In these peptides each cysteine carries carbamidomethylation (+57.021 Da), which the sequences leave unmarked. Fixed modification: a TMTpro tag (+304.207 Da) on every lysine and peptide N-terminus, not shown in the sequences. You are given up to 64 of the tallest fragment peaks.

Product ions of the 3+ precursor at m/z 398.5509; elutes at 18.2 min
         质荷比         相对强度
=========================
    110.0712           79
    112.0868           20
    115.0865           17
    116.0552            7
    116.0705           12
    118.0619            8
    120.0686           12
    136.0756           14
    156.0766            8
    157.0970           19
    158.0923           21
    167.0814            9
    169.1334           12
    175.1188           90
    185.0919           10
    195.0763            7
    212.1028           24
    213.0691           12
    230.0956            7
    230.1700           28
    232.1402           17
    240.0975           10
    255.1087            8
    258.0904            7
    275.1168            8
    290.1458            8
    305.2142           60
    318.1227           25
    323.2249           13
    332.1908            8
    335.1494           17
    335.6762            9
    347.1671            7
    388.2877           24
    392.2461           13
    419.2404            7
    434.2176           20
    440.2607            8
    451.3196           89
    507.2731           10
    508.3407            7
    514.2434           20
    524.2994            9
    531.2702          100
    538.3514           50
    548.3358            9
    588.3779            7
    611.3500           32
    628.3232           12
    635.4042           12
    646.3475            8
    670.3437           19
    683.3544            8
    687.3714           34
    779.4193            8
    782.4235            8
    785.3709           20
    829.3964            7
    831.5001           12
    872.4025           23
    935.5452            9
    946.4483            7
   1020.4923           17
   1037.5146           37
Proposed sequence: SDRPVCR (99%)
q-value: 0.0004
From protein: Proline-rich protein 3 (Prr3, Q811B5)
Protein positions: 158-164
Order taken from the database: none
Assigned peaks: immonium R-NH3 at 112.0868, y1-NH3+ at 158.0923, y1+ at 175.1188, tag ion at 305.2142, y2-NH3+ at 318.1227, b3++ at 332.1908, y2+ at 335.1494, y5-NH3++ at 335.6762, b1+ at 392.2461, y3+ at 434.2176, b2+ at 507.2731, y4-NH3+ at 514.2434, y4+ at 531.2702, b3-NH3+ at 646.3475, y5-NH3+ at 670.3437, y5+ at 687.3714, y6-NH3+ at 785.3709

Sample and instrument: Sample: Mus musculus. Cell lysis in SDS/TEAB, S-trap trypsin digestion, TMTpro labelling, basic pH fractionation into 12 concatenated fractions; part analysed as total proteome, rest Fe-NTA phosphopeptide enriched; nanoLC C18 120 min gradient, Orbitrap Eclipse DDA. Conditions of this sample: material: chondrocytes; extract: total protein (unenriched); fraction: 04. Digestion: trypsin.